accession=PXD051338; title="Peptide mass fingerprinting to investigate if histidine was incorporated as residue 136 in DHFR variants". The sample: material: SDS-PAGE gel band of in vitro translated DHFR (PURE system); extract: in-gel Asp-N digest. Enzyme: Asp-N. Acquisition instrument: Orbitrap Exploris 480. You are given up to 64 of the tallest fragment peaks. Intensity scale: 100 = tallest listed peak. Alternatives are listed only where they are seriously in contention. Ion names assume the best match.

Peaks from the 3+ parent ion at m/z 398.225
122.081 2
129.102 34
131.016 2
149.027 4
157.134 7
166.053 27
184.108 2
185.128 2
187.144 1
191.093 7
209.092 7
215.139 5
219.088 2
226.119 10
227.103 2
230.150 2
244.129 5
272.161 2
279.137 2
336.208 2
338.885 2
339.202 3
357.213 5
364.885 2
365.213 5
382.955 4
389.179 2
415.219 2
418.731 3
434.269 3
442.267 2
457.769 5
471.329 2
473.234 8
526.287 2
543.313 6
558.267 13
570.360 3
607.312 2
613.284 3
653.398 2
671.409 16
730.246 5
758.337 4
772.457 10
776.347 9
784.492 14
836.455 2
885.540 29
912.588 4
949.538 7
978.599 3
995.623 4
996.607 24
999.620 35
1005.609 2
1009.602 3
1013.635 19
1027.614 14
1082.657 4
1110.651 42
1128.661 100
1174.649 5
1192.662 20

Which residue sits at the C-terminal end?
Methionine, i.e. M.

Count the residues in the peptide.
Number of residues: 10.

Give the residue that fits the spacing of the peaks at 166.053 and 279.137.
Here the gap is 113.084, a match for leucine or isoleucine (L/I) with its residue mass of 113.084.

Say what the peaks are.
166.053 y1 | 215.139 y2-CH4SO | 226.119 b2-H2O | 227.103 b2-NH3 | 244.129 b2 | 279.137 y2 | 339.202 b3-H2O | 357.213 b3 | 415.219 y4-CH4SO | 418.731 y7++ | 457.769 b8++ | 543.313 y5-CH4SO | 607.312 y5 | 671.409 y6-CH4SO | 772.457 y7-CH4SO | 836.455 y7 | 885.540 y8-CH4SO | 949.538 y8 | 999.620 a9 | 1009.602 b9-H2O | 1013.635 y9-CH4SO | 1027.614 b9 | 1192.662 precursor

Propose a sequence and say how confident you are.
DKLTKKEALM[+15.9949]
P(correct): 99%